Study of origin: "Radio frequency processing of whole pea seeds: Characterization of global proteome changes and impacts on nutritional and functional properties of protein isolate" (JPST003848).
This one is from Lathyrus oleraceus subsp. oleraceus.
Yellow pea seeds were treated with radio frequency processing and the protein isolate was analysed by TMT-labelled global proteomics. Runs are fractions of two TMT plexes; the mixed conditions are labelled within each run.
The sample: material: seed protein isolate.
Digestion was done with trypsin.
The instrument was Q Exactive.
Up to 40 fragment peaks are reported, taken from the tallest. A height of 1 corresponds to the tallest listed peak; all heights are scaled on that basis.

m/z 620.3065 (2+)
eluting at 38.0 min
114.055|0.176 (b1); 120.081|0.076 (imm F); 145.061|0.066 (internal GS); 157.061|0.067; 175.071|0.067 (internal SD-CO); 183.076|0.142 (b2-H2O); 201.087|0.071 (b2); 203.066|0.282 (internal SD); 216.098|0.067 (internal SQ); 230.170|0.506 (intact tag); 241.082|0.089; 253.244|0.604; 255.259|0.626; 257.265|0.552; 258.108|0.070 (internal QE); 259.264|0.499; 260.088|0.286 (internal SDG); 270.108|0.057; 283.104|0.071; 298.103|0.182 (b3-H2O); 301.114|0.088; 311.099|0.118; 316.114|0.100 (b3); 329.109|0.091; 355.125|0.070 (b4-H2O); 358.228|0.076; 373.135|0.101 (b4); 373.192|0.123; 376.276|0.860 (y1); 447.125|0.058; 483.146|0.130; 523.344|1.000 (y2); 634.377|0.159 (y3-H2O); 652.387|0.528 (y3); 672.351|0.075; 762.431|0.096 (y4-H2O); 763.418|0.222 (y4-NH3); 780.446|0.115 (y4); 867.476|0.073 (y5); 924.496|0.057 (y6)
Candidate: [Acetyl]-ASDGSQEFK[TMT6plex] (very strong)
Elemental formula: C50[13C]4H83N12[15N]O20 | Mass error: +0.2 ppm | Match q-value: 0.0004 | Source protein: Uncharacterized protein (KIW84_076665, A0A9D5A3S9) | Location: 2-10 | Observed mass: 1238.598 Da | Residues whose order the peaks leave open: none